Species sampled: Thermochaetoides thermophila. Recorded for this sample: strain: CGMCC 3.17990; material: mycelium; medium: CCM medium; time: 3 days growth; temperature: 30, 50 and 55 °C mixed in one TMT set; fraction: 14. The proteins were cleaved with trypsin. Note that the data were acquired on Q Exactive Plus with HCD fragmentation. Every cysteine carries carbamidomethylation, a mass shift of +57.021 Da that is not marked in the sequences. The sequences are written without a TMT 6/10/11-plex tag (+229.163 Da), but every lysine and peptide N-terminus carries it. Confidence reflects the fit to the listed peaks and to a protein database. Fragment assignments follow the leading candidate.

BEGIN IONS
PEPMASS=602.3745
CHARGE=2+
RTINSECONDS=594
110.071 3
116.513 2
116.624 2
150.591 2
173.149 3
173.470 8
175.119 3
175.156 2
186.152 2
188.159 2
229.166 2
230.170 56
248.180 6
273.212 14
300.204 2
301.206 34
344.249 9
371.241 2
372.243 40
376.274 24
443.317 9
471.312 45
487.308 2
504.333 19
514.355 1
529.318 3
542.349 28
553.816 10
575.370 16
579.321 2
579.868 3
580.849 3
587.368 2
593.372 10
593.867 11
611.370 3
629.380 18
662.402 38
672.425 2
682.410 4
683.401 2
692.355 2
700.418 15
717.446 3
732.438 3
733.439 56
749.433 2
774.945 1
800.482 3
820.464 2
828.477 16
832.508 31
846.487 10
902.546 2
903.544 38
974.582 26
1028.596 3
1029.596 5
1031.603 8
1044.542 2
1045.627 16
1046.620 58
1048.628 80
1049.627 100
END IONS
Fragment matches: cleaved tag 230.170 | a1 273.212 | b1 301.206 | a2 344.249 | b2 372.243 | y1 376.274 | a3 443.317 | b3 471.312 | y2-NH3 487.308 | y2 504.333 | a4 514.355 | b4 542.349 | y3 575.370 | prec-H2O++ 593.372 | prec-NH3++ 593.867 | b5-H2O 611.370 | b5 629.380 | y4 662.402 | a6 672.425 | b6-H2O 682.410 | b6 700.418 | y5 733.439 | a7 800.482 | b7 828.477 | y6 832.508 | y7 903.544
Best match: AAVASAQK
Chance of being right: 99%
Modifications: only the fixed ones
Matched intensity: 59%
Bond coverage: 7 of 7
From protein: methylmalonate-semialdehyde dehydrogenase (CoA acylating) (CTHT_0053600, G0SBH5)
Observed mass: 1202.734 Da
Order not shown by the fragments: none